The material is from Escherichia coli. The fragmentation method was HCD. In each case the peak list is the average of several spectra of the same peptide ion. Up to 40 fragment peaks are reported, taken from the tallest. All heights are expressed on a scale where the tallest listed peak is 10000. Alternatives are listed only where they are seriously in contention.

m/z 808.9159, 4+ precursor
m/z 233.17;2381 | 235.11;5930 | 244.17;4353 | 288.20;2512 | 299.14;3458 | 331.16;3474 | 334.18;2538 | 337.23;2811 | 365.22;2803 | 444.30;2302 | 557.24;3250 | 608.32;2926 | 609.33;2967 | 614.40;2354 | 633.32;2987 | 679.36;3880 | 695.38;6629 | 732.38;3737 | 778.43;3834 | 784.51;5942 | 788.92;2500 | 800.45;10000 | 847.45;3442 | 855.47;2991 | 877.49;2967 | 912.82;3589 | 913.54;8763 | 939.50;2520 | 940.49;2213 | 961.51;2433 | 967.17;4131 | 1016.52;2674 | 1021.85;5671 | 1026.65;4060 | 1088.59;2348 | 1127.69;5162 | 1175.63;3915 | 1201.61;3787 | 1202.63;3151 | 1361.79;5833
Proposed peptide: GIYYDATRPSDLEVLLNHSQLTLAQQMR, 60%
Matched peaks:
  633.32 y5+
  847.45 y7+
  1088.59 y9+
  1175.63 y10+
  912.82 y24+++
  967.17 y25+++
  334.18 b3+